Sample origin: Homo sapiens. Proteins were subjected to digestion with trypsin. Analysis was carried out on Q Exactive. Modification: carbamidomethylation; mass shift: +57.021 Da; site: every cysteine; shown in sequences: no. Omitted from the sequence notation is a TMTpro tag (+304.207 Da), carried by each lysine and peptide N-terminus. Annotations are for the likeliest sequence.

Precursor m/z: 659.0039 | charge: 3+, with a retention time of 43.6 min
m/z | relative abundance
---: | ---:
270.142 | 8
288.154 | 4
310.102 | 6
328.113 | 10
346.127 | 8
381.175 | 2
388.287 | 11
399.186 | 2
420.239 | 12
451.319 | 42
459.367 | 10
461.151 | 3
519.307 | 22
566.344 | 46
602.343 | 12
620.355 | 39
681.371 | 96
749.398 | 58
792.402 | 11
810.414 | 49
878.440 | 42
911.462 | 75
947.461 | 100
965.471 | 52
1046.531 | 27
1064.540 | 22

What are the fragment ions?
ion	m/z
internal-SVT-H2O	270.142
internal-SVT	288.154
b1	420.239
y1	451.319
internal-TEDD	461.151
b2	519.307
y2	566.344
b3-H2O	602.343
b3	620.355
y3	681.371
b4	749.398
y4-H2O	792.402
y4	810.414
b5	878.440
y5	911.462
b6-H2O	947.461
b6	965.471
b7-H2O	1046.531
b7	1064.540

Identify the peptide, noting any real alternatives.
DVTEESVTEDDK
Match confidence: 0.99

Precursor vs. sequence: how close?
By calculation the m/z is 659.0048, which means an error of -1.4 ppm.

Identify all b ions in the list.
b1, b2, b3, b4, b5, b6 and b7.

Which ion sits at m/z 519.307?
The signal at m/z 519.307 corresponds to b2, namely the first 2 residues (DV), charge 1+.

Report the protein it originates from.
Overexpressed in colon carcinoma 1 protein (OCC1, Q8TAD7), residues 23 to 34.